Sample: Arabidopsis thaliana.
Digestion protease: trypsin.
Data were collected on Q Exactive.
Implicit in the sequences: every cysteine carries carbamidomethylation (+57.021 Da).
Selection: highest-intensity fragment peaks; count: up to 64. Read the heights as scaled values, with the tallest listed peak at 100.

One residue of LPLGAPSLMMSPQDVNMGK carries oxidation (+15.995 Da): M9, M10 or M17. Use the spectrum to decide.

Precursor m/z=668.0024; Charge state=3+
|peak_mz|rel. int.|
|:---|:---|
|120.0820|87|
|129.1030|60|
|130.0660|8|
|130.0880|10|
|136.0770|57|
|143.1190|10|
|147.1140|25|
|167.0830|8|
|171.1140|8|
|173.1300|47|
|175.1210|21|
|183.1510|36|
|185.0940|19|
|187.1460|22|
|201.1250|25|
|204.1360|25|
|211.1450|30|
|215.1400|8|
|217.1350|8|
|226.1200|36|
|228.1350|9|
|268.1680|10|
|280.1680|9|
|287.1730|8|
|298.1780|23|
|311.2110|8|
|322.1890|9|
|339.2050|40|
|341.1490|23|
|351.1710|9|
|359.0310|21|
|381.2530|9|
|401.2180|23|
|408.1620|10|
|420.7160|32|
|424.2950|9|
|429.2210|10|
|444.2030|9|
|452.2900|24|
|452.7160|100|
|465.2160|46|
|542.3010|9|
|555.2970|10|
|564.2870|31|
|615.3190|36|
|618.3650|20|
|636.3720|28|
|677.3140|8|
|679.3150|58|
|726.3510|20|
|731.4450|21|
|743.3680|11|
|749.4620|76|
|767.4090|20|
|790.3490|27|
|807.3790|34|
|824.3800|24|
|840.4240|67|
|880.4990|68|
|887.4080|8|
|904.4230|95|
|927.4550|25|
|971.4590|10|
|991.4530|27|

M17 carries the modification: LPLGAPSLMMSPQDVNM(ox)GK. Compatible with y8^2 at 452.7160, y6 at 679.3150 and y8 at 904.4230: M17. Not compatible: M10. The ions y8^2 at 452.7160, b9 at 880.4990 and y8 at 904.4230 fit M17 and not M9.

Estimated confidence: 99%
Peak annotations: y1 = 147.1140, y2 = 204.1360, y3 = 351.1710, y4 = 465.2160, y5 = 564.2870, y6 = 679.3150, y7 = 807.3790, y8 = 904.4230, y8^2 = 452.7160, y9 = 991.4530, b2 = 211.1450, b4 = 381.2530, b5 = 452.2900, b7 = 636.3720, b8 = 749.4620, b9 = 880.4990, y1-18 = 129.1030, y1-17 = 130.0880, y3-64 = 287.1730, y4-64 = 401.2180, y7-17 = 790.3490, y8-64 = 840.4240, y8-17 = 887.4080, y8-64^2 = 420.7160, y8-17^2 = 444.2030, y9-64 = 927.4550, b7-18 = 618.3650, b8-18 = 731.4450, a2 = 183.1510, a5 = 424.2950, internal-LG-28 = 143.1190, internal-PS-18 = 167.0830, internal-LG = 171.1140, internal-SL-28 = 173.1300, internal-PS = 185.0940, internal-SL = 201.1250, internal-PQ = 226.1200, internal-PLG = 268.1680, internal-PSL-18 = 280.1680, internal-PSL = 298.1780, internal-PLGA = 339.2050, internal-PQD = 341.1490, internal-PSLM = 429.2210